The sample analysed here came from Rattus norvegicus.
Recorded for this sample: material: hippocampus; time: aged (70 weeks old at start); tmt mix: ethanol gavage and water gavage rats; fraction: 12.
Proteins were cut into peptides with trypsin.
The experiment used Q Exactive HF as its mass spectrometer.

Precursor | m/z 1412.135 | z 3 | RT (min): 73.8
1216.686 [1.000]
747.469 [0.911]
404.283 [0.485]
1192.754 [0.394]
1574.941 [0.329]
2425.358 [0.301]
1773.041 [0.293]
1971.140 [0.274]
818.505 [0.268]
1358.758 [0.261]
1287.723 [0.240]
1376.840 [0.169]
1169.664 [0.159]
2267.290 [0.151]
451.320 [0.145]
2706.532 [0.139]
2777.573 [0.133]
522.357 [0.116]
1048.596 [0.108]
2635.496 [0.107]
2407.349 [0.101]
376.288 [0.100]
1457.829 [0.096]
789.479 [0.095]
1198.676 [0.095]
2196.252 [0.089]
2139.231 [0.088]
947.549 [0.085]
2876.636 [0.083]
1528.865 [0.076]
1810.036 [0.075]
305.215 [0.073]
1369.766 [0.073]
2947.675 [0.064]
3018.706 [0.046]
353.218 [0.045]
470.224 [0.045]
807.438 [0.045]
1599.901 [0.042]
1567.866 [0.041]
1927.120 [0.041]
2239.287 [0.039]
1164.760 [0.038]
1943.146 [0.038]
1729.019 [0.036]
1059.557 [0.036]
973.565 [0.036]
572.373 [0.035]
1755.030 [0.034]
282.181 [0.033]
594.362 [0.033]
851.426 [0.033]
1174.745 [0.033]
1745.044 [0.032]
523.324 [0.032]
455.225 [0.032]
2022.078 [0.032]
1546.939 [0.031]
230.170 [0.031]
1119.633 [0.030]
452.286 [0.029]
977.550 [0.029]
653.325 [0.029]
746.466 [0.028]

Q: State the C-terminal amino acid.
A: The residue is lysine (K).

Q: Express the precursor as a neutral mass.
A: M = (m/z − 1.00728) × 3 = 4233.383 Da.

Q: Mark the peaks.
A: 1216.69 -> y9, 747.47 -> y4, 404.28 -> b1, 1192.75 -> b6, 1574.94 -> b10, 2425.36 -> b20, 1773.04 -> b12, 1971.14 -> b14, 818.51 -> y5, 1358.76 -> y11, 1287.72 -> y10, 1376.84 -> b8, 1169.66 -> b19^2, 2267.29 -> b18, 451.32 -> y1, 2706.53 -> b23, 2777.57 -> b24, 522.36 -> y2, 1048.60 -> y7, 2635.50 -> b22, 2407.35 -> b20-H2O, 376.29 -> a1, 1457.83 -> y12, 789.48 -> internal PATSK(tmtpro), 1198.68 -> y9-H2O, 2196.25 -> b17, 2139.23 -> b16, 947.55 -> y6, 2876.64 -> b25, 1528.87 -> y13, 1810.04 -> y16, 305.22 -> whole tag, 2947.68 -> b26, 3018.71 -> b27, 353.22 -> internal PLAA, 470.22 -> internal PATEA, 1599.90 -> y14, 2239.29 -> a18, 1164.76 -> a6, 1943.15 -> a14, 572.37 -> b3, 1755.03 -> b12-H2O, 282.18 -> internal PLA, 1174.75 -> b6-H2O, 1745.04 -> a12, 523.32 -> internal PLAAVA, 455.23 -> internal PAGAAS, 1546.94 -> a10, 1119.63 -> y8, 452.29 -> internal PLAAV

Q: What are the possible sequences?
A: (tmtpro)-VPATSK(tmtpro)PSPTPTPTPAGAASPLAAVAAPATEAPQAK(tmtpro), very high, 99%

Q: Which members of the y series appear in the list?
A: y1, y2, y4, y5, y6, y7, y8, y9, y10, y11, y12, y13, y14 and y16.

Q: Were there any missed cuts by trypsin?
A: Zero missed sites.

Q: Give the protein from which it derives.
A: Neural cell adhesion molecule 1 (Ncam1, A0A8I6ACD2), residues 940 to 975.

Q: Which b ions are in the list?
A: b1, b3, b6, b8, b10, b12, b14, b16, b17, b18, b19, b20, b22, b23, b24, b25, b26 and b27.